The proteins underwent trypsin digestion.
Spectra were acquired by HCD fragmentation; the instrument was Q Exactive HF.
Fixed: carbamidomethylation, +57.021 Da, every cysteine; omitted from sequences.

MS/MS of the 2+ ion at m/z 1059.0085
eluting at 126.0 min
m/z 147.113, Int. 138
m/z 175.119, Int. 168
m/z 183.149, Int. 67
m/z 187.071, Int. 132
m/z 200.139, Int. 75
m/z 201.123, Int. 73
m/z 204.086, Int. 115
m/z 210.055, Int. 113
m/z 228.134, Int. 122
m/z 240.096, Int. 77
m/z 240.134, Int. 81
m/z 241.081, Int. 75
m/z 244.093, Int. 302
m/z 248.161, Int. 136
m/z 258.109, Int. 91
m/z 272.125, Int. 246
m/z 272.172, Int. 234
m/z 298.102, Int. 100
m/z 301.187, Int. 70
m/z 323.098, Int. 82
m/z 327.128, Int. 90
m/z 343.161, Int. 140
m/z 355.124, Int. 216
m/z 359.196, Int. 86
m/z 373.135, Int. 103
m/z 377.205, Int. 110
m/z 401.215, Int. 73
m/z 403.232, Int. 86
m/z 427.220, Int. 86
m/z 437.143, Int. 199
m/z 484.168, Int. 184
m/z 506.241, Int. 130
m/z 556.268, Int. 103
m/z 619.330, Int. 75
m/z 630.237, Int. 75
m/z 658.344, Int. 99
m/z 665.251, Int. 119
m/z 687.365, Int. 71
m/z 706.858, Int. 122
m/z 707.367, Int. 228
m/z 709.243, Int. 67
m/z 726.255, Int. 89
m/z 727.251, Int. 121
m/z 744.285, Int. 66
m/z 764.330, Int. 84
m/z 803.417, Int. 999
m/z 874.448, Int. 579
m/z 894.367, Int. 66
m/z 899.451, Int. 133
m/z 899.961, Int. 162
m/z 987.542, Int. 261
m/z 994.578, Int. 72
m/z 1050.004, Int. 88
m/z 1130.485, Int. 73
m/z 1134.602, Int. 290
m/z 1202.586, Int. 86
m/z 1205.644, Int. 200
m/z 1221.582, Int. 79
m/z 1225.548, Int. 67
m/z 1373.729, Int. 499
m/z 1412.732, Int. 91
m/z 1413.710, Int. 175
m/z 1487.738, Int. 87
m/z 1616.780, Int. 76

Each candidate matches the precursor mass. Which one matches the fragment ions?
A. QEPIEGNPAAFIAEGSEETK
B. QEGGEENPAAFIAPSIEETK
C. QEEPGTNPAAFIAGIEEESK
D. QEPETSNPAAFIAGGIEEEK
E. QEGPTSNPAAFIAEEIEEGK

Chosen: B (QEGGEENPAAFIAPSIEETK).

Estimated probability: 99%
Fragment annotation:
147.113 y1
248.161 y2
377.205 y3
506.241 y4
619.330 y5
803.417 y7
874.448 y8
987.542 y9
1134.602 y10
1205.644 y11
1373.729 y13
687.365 y13²⁺
258.109 b2
630.237 b6
744.285 b7
1130.485 b11
359.196 y3-H2O
240.096 b2-H2O
241.081 b2-NH3
298.102 b3-NH3
355.124 b4-NH3
484.168 b5-NH3
727.251 b7-NH3
894.367 b9-H2O
1225.548 b12-H2O
1050.004 parent-H2O²⁺
187.071 internal-EG
201.123 internal-SI
240.134 internal-PAA
244.093 internal-EN
373.135 internal-EEN
403.232 internal-AAFI
427.220 internal-PSIE